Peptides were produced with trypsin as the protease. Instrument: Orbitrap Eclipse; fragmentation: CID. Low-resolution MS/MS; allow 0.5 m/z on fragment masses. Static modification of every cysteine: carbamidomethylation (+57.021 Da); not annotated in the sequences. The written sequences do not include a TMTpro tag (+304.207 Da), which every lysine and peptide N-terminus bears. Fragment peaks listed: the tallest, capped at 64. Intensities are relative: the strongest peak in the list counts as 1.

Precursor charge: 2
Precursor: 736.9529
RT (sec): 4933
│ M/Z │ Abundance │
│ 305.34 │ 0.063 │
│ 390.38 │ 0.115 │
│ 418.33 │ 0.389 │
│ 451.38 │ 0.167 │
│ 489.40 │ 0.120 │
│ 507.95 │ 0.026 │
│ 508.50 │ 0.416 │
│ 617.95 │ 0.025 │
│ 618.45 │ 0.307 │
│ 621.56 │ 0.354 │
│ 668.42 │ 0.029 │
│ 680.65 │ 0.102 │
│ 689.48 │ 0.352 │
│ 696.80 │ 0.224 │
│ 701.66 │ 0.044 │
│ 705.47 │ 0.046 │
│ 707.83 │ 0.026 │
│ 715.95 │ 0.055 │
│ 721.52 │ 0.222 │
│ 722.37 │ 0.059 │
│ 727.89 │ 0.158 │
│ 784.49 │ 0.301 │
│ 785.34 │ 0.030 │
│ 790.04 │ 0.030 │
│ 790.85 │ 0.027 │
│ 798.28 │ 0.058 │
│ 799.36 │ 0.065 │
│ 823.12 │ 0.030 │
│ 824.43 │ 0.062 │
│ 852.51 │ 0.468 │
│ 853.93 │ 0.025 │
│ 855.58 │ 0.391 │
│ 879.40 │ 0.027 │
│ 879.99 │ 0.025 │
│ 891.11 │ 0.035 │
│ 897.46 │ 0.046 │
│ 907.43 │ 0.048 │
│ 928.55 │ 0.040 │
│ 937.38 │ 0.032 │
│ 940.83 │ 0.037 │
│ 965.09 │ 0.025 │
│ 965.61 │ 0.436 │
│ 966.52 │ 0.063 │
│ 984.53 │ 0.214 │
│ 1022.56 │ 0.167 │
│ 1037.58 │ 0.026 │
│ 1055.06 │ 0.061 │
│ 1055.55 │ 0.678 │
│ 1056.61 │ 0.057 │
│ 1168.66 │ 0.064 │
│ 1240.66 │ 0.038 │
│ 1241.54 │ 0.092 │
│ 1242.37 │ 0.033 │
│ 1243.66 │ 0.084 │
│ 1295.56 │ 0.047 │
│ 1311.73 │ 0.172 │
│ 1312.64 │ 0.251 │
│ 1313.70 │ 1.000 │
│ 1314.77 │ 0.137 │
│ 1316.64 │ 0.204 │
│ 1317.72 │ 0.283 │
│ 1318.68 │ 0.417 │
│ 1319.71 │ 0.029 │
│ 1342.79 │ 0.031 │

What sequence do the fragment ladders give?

The precursor sits at m/z 736.9529 with charge 2+, so the neutral mass is 1471.891 Da.

In the y series, reading runs from the C-terminus and begins at water plus a proton (19.018):
y1 451.38: +432.36 = K(+304.21)
y2 508.50: +57.12 = G
y3 621.56: +113.06 = L/I
y4 784.49: +162.93 = Y
y5 855.58: +71.09 = A
y6 984.53: +128.95 = E
y7 1055.55: +71.02 = A
Delta (MH+ - last y): 417.35 = L/I with the terminal +304.21

We read the b series from the N-terminus, starting from a proton (1.007):
b1 418.33: +417.32 = L/I with the terminal +304.21
b2 489.40: +71.07 = A
b3 618.45: +129.05 = E
b4 689.48: +71.03 = A
b5 852.51: +163.03 = Y
b6 965.61: +113.10 = L/I
b7 1022.56: +56.95 = G
From the final b ion to the whole peptide (MH+ minus water): 432.33 = K(+304.21)

The peptide that matches is IAEAYLGK, with a calculated mass of 1471.890 Da. Telling L from I takes more than these masses.

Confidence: confident
What each peak is:
390.38 → a(1)
418.33 → b(1)
451.38 → y(1)
489.40 → b(2)
508.50 → y(2)
618.45 → b(3)
621.56 → y(3)
689.48 → b(4)
727.89 → parent-H2O++
784.49 → y(4)
785.34 → y(4) isotope
852.51 → b(5)
855.58 → y(5)
965.61 → b(6)
984.53 → y(6)
1022.56 → b(7)
1037.58 → y(7)-H2O
1055.55 → y(7)
1056.61 → y(7) isotope